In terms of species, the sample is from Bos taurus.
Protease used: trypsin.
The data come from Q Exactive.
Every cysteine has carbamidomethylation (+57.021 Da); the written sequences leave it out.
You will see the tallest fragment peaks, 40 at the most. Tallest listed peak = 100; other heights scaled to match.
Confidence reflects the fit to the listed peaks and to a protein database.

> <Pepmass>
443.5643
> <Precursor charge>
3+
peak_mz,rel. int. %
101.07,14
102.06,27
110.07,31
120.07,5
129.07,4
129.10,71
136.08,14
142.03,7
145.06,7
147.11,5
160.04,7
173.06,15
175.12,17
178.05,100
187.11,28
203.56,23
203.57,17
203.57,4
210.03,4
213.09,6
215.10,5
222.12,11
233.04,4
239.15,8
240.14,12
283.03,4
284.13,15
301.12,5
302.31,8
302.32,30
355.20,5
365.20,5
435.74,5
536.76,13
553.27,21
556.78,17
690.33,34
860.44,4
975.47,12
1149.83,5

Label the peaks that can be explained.
101.07 = Imm-Q | 110.07 = Imm-H | 136.08 = Imm-Y | 175.12 = y(1) | 239.15 = b(2)-H2O | 240.14 = b(2)-NH3 | 284.13 = int(PDA) | 536.76 = y(9)++ | 553.27 = y(4) | 690.33 = y(5) | 860.44 = y(7) | 975.47 = y(8)

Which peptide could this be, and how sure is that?
  KQPDAVHNTYR [0.99]

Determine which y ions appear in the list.
y1, y4, y5, y7, y8 and y9.